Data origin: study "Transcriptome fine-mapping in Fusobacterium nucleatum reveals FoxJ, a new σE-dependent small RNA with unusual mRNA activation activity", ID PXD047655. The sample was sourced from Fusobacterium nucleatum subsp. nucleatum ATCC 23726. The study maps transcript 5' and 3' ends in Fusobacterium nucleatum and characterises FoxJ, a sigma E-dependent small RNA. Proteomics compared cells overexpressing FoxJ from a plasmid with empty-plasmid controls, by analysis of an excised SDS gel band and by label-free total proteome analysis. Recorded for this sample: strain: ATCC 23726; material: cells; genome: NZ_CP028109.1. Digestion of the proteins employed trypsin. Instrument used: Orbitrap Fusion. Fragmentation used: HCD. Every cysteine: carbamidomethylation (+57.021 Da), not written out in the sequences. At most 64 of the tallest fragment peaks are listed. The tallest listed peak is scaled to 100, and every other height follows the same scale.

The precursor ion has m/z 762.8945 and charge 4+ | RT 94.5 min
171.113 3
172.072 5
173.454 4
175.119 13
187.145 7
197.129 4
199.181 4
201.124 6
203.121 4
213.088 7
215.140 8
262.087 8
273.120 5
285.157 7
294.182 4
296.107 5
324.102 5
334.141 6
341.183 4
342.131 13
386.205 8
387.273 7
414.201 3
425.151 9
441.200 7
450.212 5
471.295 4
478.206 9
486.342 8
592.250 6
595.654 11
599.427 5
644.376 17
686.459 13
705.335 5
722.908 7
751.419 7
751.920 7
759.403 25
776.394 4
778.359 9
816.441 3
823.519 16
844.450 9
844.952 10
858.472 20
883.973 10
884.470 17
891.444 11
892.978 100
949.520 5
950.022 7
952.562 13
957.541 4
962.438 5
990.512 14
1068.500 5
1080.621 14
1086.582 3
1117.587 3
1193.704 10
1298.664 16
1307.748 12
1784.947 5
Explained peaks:
ion	m/z
internal GI	171.113
internal NG	172.072
y1	175.119
a2	187.145
b2-H2O	197.129
internal VT	201.124
b2	215.140
internal TC	262.087
internal TNG	273.120
internal NGI	285.157
internal CY-CO	296.107
internal CY	324.102
b4	386.205
y3	387.273
internal NGIE	414.201
internal TCY	425.151
internal PGEGH	478.206
y4	486.342
internal PGEGHN	592.250
y16+++	595.654
y5	599.427
y6	686.459
y12++	722.908
y13++	751.419
y13++ M+1	751.920
y7	823.519
y15++	844.450
y15++ M+1	844.952
y16-H2O++	883.973
y16-NH3++	884.470
y16++	892.978
y17++	949.520
y17++ M+1	950.022
y8	952.562
y9	1080.621
y10	1193.704
y11	1307.748
y16	1784.947
Putative IDs:
1. LTNGIEVTCYIPGEGHNLQEHSIVLVR: firm, 99%
PTMs: only the fixed ones; Monoisotopic mass: 3047.5499 Da; Explained intensity: 66%; Bonds covered: 17 of 26; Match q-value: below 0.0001